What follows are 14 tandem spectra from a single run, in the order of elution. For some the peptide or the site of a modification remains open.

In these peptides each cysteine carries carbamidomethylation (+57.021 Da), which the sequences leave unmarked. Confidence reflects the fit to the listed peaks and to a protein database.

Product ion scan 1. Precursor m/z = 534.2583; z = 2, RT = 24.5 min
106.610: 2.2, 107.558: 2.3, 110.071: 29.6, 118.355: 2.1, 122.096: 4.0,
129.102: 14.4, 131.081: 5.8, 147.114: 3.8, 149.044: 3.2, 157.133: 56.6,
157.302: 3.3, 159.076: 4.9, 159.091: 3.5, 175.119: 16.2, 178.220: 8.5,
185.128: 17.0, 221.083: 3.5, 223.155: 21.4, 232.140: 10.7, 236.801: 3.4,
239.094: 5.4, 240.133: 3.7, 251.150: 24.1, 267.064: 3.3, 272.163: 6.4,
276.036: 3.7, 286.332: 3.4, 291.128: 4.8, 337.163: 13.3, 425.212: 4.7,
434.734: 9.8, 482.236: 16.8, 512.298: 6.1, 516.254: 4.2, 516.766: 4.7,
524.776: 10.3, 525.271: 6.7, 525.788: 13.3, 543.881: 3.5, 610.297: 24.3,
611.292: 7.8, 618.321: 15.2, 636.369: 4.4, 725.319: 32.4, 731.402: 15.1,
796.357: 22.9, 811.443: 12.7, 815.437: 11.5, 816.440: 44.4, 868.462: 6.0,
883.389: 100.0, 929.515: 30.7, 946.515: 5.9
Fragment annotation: y1 +R = 175.119, y3 +SY = 425.212, y4 +G = 482.236, y5 +Q = 610.297, y6 +D = 725.319, y7 +A = 796.357, y8 +S = 883.389, b2 +AL = 185.128, b3 +S = 272.163, a2 = 157.133, int SA-CO = 131.081, int SA = 159.076
Top hit: ALSADQGSYR
Conf.: very strong
Next best: none
Mass error: -2.1 ppm
Cleavages seen: 7 of 9
Precursor neutral mass: 1066.502 Da

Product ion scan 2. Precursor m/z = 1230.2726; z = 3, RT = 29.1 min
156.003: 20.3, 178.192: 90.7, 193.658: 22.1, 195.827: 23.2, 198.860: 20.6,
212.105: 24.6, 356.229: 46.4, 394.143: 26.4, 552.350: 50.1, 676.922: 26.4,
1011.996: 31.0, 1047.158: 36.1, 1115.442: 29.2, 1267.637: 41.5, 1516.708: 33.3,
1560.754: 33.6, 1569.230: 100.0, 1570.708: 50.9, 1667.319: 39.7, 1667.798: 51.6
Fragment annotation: y12 = 1267.637, y29 2+ = 1569.230, b3 +KLN = 356.229, b5 +PV = 552.350
Top hit: KLNPVPGSYPTQSCHPHLSPSHPVSQTQHASGQK
Conf.: weak
Next best: none
Precursor neutral mass: 3687.796 Da

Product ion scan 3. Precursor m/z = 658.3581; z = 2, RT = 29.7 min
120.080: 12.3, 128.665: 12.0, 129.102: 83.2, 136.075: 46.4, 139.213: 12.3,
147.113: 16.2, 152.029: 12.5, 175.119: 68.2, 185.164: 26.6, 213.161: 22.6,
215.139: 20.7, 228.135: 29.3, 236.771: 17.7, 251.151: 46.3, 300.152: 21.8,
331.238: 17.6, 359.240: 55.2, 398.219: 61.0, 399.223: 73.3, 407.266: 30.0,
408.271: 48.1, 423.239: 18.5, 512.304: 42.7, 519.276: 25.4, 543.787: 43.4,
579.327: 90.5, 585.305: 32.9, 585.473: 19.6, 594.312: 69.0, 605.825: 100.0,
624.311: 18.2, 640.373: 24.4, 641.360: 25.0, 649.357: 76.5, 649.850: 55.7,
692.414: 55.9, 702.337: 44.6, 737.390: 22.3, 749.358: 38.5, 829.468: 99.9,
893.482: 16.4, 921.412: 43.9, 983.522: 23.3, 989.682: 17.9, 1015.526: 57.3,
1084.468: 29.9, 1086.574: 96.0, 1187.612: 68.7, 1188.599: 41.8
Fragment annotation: y1 +R = 175.119, y3 +TF = 423.239, y5 +GV = 579.327, y6 +L = 692.414, y7 +H = 829.468, y9 +GE = 1015.526, y10 +A = 1086.574, y10 2+ = 543.787, y11 +T = 1187.612, y11 2+ = 594.312, b6 = 624.311, b7 +L = 737.390, b9 +GV = 893.482, y11-H2O 2+ = 585.305, p-H2O 2+ = 649.357, p-NH3 2+ = 649.850, int HL = 251.151, imm. F = 120.080
Top hit: KTAGEHLGVTFR
Conf.: very strong
Next best: none
Mass error: -2.1 ppm
Cleavages seen: 8 of 11
Precursor neutral mass: 1314.702 Da

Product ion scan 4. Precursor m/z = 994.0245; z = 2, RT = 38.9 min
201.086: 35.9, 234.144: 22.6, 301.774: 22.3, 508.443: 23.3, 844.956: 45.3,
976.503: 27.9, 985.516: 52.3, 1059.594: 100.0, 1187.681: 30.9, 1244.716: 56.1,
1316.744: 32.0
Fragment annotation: y2 +SK = 234.144, y9 = 1059.594, y10 +K = 1187.681, y11 +G = 1244.716, b2 +EA = 201.086, p-NH3 2+ = 985.516
Top hit: EAVSGPMAGKPFRPQSLSK
Conf.: strong
Next best: none
Mass error: -0.6 ppm
Cleavages seen: 5 of 18
Precursor neutral mass: 1986.034 Da

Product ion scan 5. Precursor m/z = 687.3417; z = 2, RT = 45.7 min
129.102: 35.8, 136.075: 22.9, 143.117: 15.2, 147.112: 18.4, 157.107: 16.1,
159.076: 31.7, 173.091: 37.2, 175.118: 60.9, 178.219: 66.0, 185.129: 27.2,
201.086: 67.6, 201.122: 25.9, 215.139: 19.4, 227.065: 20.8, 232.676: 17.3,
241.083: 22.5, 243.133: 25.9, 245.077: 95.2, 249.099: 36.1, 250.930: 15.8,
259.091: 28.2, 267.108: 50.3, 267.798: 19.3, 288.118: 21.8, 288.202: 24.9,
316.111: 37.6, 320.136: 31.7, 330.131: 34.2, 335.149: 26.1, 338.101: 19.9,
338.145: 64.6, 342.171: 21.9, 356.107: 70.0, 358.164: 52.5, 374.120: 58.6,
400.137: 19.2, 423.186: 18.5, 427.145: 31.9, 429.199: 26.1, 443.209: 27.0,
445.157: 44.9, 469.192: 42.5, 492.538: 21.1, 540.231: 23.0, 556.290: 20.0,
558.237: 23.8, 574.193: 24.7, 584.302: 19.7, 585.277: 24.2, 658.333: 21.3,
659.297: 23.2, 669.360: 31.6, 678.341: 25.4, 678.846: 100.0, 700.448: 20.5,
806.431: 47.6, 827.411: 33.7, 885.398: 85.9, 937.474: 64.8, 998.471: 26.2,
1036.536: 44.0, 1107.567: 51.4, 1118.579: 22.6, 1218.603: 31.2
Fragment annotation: y1 +R = 175.118, y4 +FYA = 556.290, y5 +L = 669.360, y6 +H = 806.431, y7 +M = 937.474, y8 +V = 1036.536, y9 +A = 1107.567, b2 +EH = 267.108, b3 +A = 338.145, y1-H2O = 157.107, b2-H2O = 249.099, b3-H2O = 320.136, p-H2O 2+ = 678.341, imm. Y = 136.075
Top hit: EHAVMHLFYAR
Conf.: very strong
Next best: none
Mass error: -1.6 ppm
Cleavages seen: 7 of 10
Precursor neutral mass: 1372.669 Da

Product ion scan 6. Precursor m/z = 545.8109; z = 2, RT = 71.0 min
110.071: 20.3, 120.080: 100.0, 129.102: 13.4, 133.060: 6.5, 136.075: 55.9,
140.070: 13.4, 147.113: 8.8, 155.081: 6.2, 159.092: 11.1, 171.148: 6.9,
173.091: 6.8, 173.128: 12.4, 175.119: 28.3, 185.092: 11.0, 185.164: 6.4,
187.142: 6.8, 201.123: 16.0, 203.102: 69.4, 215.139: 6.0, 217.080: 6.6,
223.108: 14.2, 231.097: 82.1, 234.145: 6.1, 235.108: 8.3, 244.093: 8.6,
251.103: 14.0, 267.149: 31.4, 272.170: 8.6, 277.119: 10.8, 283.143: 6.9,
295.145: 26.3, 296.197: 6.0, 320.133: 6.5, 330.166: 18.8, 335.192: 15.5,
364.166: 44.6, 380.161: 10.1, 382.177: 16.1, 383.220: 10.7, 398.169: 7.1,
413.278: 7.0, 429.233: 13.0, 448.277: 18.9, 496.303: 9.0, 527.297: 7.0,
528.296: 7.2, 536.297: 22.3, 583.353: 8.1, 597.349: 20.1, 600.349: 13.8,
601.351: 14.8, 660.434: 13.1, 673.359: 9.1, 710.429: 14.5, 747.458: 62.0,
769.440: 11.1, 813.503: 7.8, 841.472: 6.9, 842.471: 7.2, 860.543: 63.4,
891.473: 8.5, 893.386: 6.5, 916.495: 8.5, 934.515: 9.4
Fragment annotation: y1 +R = 175.119, y7 = 934.515, b5 = 583.353, b6 +W = 769.440, b7 +F = 916.495, imm. F = 120.080, imm. W = 159.092
Top hit: REIALWFR
Conf.: strong
Next best: none
Mass error: -1.0 ppm
Cleavages seen: 4 of 7
Precursor neutral mass: 1089.607 Da

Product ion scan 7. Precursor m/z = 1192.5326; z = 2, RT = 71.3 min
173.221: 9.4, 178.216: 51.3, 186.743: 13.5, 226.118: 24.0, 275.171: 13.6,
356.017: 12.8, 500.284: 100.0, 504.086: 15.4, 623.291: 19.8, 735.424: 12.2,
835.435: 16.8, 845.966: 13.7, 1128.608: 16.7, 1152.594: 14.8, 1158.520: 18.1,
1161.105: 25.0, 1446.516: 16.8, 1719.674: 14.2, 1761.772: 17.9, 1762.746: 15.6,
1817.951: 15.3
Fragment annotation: y2 +QK = 275.171, y4 +PQ = 500.284, y7 +STF = 835.435, y15 = 1761.772, b7 = 623.291, b12 = 1158.520, int PQ = 226.118
Top hit: TQAGGAHSFETAMMESTFPQQK
Conf.: weak
Next best: none
Precursor neutral mass: 2383.051 Da

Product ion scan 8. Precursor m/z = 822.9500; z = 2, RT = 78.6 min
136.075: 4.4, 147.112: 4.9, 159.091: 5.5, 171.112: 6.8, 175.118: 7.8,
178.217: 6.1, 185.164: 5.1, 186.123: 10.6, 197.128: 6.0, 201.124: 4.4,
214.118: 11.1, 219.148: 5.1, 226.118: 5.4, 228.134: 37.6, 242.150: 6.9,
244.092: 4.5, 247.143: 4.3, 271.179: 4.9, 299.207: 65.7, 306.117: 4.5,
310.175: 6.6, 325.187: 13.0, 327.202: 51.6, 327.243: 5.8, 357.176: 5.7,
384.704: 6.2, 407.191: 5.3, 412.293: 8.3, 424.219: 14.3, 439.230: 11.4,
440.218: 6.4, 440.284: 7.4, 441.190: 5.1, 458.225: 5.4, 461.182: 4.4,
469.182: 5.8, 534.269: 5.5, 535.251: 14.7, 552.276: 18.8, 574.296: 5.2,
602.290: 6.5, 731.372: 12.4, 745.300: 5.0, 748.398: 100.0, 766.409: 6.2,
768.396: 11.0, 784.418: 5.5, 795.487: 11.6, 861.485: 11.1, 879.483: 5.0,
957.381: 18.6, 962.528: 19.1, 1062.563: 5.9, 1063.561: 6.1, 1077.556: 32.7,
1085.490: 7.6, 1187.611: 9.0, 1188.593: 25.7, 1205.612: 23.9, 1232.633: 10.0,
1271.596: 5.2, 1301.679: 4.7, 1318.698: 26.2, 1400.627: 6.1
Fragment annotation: y1 +K = 147.112, y2 +Y = 310.175, y3 +N = 424.219, y4 +Q = 552.276, y6 +PV = 748.398, y7 +L = 861.485, y8 +T = 962.528, y9 +D = 1077.556, y10 +Q = 1205.612, y11 +I = 1318.698, y14 2+ +GGV = 766.409, b2 +IG = 171.112, b3 +G = 228.134, b4 +V = 327.202, b5 +I = 440.284, b8 +QDT = 784.418, y3-NH3 = 407.191, y4-H2O = 534.269, y4-NH3 = 535.251, y6-NH3 = 731.372, y10-H2O = 1187.611, y10-NH3 = 1188.593, y11-NH3 = 1301.679, b9-H2O = 879.483, a4 = 299.207, a5 = 412.293, int PV = 197.128, int GGV = 214.118, int IQ = 242.150, int QD = 244.092, int PVQ = 325.187, int IQD = 357.176, int PVQN = 439.230, int IQDT = 458.225, int PVQNY = 602.290, imm. Y = 136.075
Top hit: IGGVIQDTLPVQNYK
Conf.: very strong
Next best: none
Mass error: -1.7 ppm
Cleavages seen: 13 of 14
Precursor neutral mass: 1643.885 Da

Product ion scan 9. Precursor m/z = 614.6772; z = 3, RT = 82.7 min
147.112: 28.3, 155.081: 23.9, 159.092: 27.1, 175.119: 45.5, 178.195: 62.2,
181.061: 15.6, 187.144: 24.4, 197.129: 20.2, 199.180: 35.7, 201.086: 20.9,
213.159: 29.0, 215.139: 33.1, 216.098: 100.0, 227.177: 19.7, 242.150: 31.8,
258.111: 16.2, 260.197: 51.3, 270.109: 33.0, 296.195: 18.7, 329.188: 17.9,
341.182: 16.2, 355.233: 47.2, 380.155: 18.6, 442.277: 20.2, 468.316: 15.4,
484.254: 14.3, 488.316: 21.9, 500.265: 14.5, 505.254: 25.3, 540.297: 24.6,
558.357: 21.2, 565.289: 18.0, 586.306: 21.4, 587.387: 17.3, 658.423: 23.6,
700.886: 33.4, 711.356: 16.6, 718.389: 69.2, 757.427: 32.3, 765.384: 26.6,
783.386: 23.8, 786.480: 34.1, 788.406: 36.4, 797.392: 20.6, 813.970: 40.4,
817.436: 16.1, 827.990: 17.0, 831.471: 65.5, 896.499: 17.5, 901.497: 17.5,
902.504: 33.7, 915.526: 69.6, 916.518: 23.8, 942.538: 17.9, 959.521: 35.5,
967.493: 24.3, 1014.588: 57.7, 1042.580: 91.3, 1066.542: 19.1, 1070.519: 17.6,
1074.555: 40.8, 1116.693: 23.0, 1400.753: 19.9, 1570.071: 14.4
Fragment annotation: y1 +K = 147.112, y2 +L = 260.197, y7 = 817.436, y9 +PK = 1042.580, y13 = 1400.753, y13 2+ = 700.886, y14 2+ +L = 757.427, y15 2+ +I = 813.970, b2 +SQ = 216.098, b14-H2O 2+ = 718.389, int PKD = 341.182, int QIL = 355.233
Top hit: SQILSGTLPKDELAELK
Conf.: strong
Next best: none
Mass error: -2.6 ppm
Cleavages seen: 7 of 16
Precursor neutral mass: 1841.010 Da

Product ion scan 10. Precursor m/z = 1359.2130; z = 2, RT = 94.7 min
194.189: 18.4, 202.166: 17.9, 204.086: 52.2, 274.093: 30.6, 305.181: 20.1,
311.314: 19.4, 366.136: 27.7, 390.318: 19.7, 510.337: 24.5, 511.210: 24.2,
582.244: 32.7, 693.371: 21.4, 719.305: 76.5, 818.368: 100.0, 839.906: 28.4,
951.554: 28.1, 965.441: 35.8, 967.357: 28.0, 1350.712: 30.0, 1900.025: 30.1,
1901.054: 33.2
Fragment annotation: y4 = 510.337, y8 = 951.554, y17 = 1900.025, b5 = 511.210, b6 +A = 582.244, b7 +H = 719.305, b8 +V = 818.368, b9 +F = 965.441, b16-NH3 2+ = 839.906, p-NH3 2+ = 1350.712
Top hit: AAAHCAHVFTTVSQITAIEAQHLLK
Conf.: strong
Next best: none
Mass error: -0.2 ppm
Cleavages seen: 7 of 24
Precursor neutral mass: 2716.411 Da

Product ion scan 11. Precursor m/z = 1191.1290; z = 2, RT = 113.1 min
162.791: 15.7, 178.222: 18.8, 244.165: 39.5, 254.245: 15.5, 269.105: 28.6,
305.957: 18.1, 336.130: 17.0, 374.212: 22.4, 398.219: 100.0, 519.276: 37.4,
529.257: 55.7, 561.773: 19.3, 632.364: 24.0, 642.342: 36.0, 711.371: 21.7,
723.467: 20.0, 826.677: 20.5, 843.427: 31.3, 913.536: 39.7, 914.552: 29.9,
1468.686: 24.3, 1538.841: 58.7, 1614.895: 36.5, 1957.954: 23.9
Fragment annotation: y2 +PK = 244.165, y5 +SST = 519.276, y6 +I = 632.364, y9 +PAI = 913.536, y15 = 1538.841, b3 +FLH = 398.219, b4 +M = 529.257, b5 +L = 642.342, b7 +SN = 843.427, b6-H2O = 711.371, int HM = 269.105
Top hit: FLHMLSNPVDLSNPAIISSTPK
Conf.: strong
Next best: none
Mass error: -1.1 ppm
Cleavages seen: 8 of 21
Precursor neutral mass: 2380.243 Da

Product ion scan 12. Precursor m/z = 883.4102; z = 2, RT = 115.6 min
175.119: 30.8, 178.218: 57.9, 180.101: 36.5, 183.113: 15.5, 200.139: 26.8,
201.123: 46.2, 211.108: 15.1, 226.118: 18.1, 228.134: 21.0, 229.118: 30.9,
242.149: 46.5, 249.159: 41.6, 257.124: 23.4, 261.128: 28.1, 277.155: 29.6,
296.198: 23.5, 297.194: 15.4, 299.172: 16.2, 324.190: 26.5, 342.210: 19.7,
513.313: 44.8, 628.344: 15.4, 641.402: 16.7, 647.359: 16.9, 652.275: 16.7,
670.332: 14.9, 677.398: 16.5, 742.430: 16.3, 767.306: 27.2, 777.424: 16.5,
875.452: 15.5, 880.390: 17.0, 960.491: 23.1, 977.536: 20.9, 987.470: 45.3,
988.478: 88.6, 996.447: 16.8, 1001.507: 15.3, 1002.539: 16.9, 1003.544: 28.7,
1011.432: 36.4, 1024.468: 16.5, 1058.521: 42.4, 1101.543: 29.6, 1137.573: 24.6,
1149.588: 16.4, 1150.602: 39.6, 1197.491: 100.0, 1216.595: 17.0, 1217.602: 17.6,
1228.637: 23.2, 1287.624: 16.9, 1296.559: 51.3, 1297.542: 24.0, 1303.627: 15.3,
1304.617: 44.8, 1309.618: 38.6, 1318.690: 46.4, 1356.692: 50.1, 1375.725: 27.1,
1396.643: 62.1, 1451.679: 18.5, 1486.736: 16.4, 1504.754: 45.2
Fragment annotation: y5 = 652.275, y6 +D = 767.306, y7 +I = 880.390, y8 +M = 1011.432, y10 +GE = 1197.491, y11 +V = 1296.559, b2 +EV = 229.118, y2-NH3 = 261.128, b2-H2O = 211.108, b3-H2O = 324.190, a2 = 201.123
Top hit: EVLQVGEMIDNMEMK
Conf.: very strong
Next best: none
Mass error: -2.1 ppm
Cleavages seen: 7 of 14
Precursor neutral mass: 1764.806 Da

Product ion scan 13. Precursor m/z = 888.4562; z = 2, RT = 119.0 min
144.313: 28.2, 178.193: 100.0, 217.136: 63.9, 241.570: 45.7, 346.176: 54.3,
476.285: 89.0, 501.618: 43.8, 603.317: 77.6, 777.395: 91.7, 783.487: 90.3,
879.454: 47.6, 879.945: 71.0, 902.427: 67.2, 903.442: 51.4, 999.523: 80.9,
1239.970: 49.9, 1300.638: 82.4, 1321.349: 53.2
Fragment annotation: y4 = 476.285, y6 +WD = 777.395, b8 = 999.523, b10 +WD = 1300.638, y3-NH3 = 346.176, p-H2O 2+ = 879.454, p-NH3 2+ = 879.945
Top hit: RLSVEIWDWDLTSR
Conf.: weak
Next best: none
Precursor neutral mass: 1774.898 Da

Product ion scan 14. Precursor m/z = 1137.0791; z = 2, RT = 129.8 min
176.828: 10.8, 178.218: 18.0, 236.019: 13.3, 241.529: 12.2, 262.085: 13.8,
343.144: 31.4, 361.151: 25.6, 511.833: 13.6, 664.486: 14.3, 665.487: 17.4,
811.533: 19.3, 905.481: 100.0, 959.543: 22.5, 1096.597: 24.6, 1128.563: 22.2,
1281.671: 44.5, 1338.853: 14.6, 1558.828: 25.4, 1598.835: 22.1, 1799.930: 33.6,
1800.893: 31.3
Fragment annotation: y8 = 959.543, y9 +H = 1096.597, y11 +GQ = 1281.671, y14 +GFL = 1598.835, y17 +GGS = 1799.930, b2 +CT = 262.085, b3 +V = 361.151, b3-H2O = 343.144, p-NH3 2+ = 1128.563
Top hit: CTVIGGSGFLGQHMVEQLLAR
Conf.: strong
Next best: none
Mass error: -0.9 ppm
Cleavages seen: 7 of 20
Precursor neutral mass: 2272.144 Da

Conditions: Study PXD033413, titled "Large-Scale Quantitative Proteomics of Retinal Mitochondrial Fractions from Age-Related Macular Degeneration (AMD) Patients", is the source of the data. This one is from Homo sapiens. Sample conditions: material: retinal pigment epithelium, organelle-enriched fraction; clinical group: no AMD (Minnesota Grading System stage 1). Digested with trypsin. Spectrometer: Orbitrap Fusion Lumos.